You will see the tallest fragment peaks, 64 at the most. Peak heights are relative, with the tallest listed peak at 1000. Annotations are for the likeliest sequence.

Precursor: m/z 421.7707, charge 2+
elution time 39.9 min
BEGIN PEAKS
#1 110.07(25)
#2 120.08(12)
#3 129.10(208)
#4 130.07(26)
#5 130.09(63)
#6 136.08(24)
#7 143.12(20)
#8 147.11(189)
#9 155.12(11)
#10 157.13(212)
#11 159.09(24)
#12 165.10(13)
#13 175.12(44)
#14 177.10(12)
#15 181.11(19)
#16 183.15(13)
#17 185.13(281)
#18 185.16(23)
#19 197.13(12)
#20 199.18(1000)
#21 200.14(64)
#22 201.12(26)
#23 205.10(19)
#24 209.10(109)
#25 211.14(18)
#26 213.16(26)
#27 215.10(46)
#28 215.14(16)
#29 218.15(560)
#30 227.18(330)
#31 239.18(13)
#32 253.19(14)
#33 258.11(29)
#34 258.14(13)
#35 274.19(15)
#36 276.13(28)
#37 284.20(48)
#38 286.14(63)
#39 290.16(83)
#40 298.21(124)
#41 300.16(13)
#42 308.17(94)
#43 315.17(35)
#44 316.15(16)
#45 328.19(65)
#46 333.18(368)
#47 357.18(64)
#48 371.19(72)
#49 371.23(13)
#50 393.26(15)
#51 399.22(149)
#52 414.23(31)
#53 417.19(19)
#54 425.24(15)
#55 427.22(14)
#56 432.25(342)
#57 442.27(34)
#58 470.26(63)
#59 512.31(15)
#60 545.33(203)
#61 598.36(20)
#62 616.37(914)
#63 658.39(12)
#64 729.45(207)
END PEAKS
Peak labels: y1+ +K (147.11); y2+ +A (218.15); y3+ +D (333.18); y4+ +V (432.25); y5+ +I (545.33); y6+ +A (616.37); y7+ +L (729.45); b2+ +LL (227.18); b3+ +A (298.21); y1-H2O+ (129.10); y1-NH3+ (130.09); y2-H2O+ (200.14); y2-NH3+ (201.12); y3-H2O+ (315.17); y3-NH3+ (316.15); y4-H2O+ (414.23); y6-H2O+ (598.36); a2+ (199.18); int LA-CO (157.13); int LA (185.13); int IV-CO (185.16); int IV (213.16); int VD (215.10); int AIV (284.20); int VDA (286.14); int IVD (328.19); int AIVD (399.22)
Likeliest peptide: LLAIVDAK (high)
Modifications: none
Elemental formula: C39H71N9O11
Theoretical neutral mass: 841.5273 Da
Precursor error: -0.5 ppm
Intensity explained: 84%
Cleavages seen: 7 of 7
Source protein: Cell division protein FtsZ (ftsZ, A0AA86AMK4)
Protein positions: 169-176
Taxon: Sulfurospirillum multivorans
Observed mass: 841.527 Da

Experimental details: The study covers Sulfurospirillum multivorans and Sulfurospirillum cavolei NBRC 109482. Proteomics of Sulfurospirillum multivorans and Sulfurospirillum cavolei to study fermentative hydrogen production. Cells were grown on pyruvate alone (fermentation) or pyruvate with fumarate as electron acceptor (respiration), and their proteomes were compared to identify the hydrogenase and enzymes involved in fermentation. Conditions of this sample: material: cells; extract: crude extract, short SDS gel cleanup. The proteins underwent trypsin digestion. MS/MS on Orbitrap Fusion, fragmentation by HCD.